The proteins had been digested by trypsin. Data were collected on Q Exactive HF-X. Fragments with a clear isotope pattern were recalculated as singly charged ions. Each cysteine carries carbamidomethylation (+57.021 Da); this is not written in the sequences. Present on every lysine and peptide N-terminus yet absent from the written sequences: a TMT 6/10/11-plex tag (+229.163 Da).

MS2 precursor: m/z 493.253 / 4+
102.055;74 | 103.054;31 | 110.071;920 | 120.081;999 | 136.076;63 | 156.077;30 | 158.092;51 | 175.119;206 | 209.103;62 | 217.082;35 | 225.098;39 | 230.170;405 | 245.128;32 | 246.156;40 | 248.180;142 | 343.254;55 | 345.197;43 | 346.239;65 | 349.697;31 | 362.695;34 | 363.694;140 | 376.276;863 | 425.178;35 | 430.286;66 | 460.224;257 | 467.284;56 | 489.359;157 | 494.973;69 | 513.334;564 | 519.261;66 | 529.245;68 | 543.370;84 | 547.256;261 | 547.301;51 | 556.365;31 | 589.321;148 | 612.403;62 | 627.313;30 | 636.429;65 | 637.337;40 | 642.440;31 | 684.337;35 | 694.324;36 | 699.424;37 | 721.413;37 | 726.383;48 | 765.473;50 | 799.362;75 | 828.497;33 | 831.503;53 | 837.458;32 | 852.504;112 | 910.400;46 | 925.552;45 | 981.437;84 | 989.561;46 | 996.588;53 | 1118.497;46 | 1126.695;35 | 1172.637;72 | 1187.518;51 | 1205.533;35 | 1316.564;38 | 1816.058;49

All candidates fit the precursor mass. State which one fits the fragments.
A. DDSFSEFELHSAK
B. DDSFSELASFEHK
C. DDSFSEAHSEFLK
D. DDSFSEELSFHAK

DDSFSEAHSEFLK, choice C. b and y ions matched: 6 for A, 7 for B, 14 for C and 6 for D.

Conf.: 99%
Explained peaks: 120.081 [F immonium], 110.071 [H immonium], 376.276 [y1], 230.170 [tag ion], 547.256 [b3], 460.224 [b2], 489.359 [y2], 852.504 [y5], 981.437 [b7], 102.055 [E immonium], 529.245 [b3-H2O], 519.261 [a3], 636.429 [y3], 209.103 [internal AH], 1187.518 [b9-H2O], 765.473 [y4], 989.561 [y6], 1118.497 [b8], 910.400 [b6], 345.197 [b1], 225.098 [internal HS], 1316.564 [b10-H2O], 694.324 [b4], 1205.533 [b9], 425.178 [internal SEAH], 217.082 [internal SE]